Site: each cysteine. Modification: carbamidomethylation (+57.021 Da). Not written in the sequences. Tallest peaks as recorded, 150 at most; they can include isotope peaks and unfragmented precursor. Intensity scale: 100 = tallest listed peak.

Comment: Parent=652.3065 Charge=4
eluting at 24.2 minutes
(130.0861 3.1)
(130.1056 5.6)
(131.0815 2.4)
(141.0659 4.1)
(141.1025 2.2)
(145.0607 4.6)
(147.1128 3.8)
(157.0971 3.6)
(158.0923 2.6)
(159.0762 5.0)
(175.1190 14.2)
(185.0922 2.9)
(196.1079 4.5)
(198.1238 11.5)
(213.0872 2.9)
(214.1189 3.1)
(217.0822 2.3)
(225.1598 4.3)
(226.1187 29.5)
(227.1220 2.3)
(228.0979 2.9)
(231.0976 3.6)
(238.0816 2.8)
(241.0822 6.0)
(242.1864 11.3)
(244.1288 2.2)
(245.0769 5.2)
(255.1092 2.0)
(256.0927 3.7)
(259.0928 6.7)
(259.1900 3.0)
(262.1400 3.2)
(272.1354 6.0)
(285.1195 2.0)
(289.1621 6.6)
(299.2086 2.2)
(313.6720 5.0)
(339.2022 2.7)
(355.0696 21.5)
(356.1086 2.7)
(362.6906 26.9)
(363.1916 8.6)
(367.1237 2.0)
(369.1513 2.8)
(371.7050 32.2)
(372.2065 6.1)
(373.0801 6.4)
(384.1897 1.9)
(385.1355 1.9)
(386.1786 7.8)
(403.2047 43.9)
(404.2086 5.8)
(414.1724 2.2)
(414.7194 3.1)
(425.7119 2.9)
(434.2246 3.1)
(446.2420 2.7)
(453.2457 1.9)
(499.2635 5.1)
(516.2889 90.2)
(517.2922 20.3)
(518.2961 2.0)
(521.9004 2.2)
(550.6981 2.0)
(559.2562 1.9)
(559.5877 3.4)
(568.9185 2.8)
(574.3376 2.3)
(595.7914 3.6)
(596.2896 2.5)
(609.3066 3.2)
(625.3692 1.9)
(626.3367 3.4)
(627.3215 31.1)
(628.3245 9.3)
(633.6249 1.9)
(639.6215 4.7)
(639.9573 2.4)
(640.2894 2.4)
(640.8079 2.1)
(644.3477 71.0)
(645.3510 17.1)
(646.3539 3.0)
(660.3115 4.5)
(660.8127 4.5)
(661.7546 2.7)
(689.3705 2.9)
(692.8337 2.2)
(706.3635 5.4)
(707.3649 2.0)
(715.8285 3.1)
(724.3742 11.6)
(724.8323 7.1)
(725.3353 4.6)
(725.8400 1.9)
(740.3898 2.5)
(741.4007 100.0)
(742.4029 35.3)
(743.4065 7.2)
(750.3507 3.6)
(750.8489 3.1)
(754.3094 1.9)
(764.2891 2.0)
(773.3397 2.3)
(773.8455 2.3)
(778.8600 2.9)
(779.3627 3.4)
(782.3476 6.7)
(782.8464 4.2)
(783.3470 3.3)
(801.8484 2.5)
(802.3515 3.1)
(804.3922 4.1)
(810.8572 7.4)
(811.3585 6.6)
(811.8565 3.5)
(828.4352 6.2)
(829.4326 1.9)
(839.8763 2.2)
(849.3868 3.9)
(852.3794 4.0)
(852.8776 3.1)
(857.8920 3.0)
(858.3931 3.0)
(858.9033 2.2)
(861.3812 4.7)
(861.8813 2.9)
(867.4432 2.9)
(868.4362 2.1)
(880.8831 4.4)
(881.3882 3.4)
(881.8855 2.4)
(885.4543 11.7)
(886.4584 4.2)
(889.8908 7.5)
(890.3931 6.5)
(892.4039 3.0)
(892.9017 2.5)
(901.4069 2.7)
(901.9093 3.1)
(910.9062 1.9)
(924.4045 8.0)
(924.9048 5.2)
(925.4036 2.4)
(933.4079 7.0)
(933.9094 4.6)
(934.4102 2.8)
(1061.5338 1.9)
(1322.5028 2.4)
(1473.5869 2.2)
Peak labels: 175.12 y1 +R, 289.16 y2 +N, 403.20 y3 +N, 516.29 y4 +L, 644.35 y5 +Q, 741.40 y6 +P, 828.44 y7 +S, 414.72 y7^2, 885.45 y8 +G, 773.34 y14^2, 242.19 b2 +LK, 299.21 b3 +G, 446.24 b4 +M(ox), 574.34 b5 +K, 689.37 b6 +D, 804.39 b7 +D, 1061.53 b9 +KE, 595.79 b10^2 +E, 660.31 b11^2 +E, 724.83 b12^2 +E, 782.35 b13^2 +D, 521.90 b13^3, 810.86 b14^2 +G, 861.38 b15^2 +T, 889.89 b16^2 +G, 933.41 b17^2 +S, 158.09 y1-NH3, 272.14 y2-NH3, 386.18 y3-NH3, 499.26 y4-NH3, 627.32 y5-NH3, 724.37 y6-NH3, 362.69 y6-NH3^2, 867.44 y8-H2O, 868.44 y8-NH3, 434.22 y8-H2O^2, 225.16 b2-NH3, 141.10 b3-H2O^2, 625.37 b6-CH4SO, 740.39 b7-CH4SO, 715.83 b12-H2O^2, 801.85 b14-H2O^2, 802.35 b14-NH3^2, 852.38 b15-H2O^2, 880.88 b16-H2O^2, 924.40 b17-H2O^2, 131.08 GT-CO internal, 141.07 GT-H2O internal, 145.06 GS internal, 157.10 SP-CO internal, 159.08 GT internal, 185.09 SP internal, 198.12 PQ-CO internal, 217.08 ED-CO internal, 226.12 PQ internal, 231.10 EE-CO internal, 241.08 EE-H2O internal, 244.13 KD internal, 245.08 ED internal, 259.09 EE internal, 339.20 PQL internal, 453.25 PQLN internal, 227.12 PQ internal 13C, 363.19 y6-NH3^2 13C, 404.21 y3 13C, 517.29 y4 13C, 518.30 y4 13C2, 596.29 b10^2 13C, 628.32 y5-NH3 13C, 645.35 y5 13C, 646.35 y5 13C2, 660.81 b11^2 13C, 725.34 b12^2 13C, 725.84 b12^2 13C2, 742.40 y6 13C, 743.41 y6 13C2, 773.85 y14^2 13C, 782.85 b13^2 13C, 783.35 b13^2 13C2, 811.36 b14^2 13C, 811.86 b14^2 13C2, 829.43 y7 13C, 852.88 b15-H2O^2 13C, 861.88 b15^2 13C, 881.39 b16-H2O^2 13C, 881.89 b16-H2O^2 13C2, 886.46 y8 13C, 890.39 b16^2 13C, 924.90 b17-H2O^2 13C, 925.40 b17-H2O^2 13C2, 933.91 b17^2 13C, 934.41 b17^2 13C2
ID: LKGM(ox)KDDKEEEEDGTGSPQLNNR
Est. probability: 0.99
Alternative assignments: nothing close
Modifications: oxidation on M4; Chemical formula: C104H172N32O44S; Precursor mass error: +1.7 ppm; Matched intensity: 79%; Bond coverage: 20 of 22; From protein: Beta-arrestin-1 (ARRB1, P49407); Residues: 396-418; Species: Homo sapiens; Residues the ladder does not order: L1-K2, K8-E9

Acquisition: The sample was prepared from Homo sapiens. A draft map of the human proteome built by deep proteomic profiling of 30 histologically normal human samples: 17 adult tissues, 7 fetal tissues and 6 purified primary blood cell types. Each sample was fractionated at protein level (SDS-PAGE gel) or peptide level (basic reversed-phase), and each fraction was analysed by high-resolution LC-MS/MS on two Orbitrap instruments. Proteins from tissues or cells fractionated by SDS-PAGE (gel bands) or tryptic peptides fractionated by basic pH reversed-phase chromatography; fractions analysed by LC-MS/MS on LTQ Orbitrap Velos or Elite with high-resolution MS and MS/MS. Recorded for this sample: clinical group: histologically normal; time: fetal; material: ovary; extract: SDS-PAGE gel protein fractionation; method: gel fractionation, LTQ Orbitrap Velos; fraction: 13. Digestion was done with trypsin. Fragmentation technique: HCD.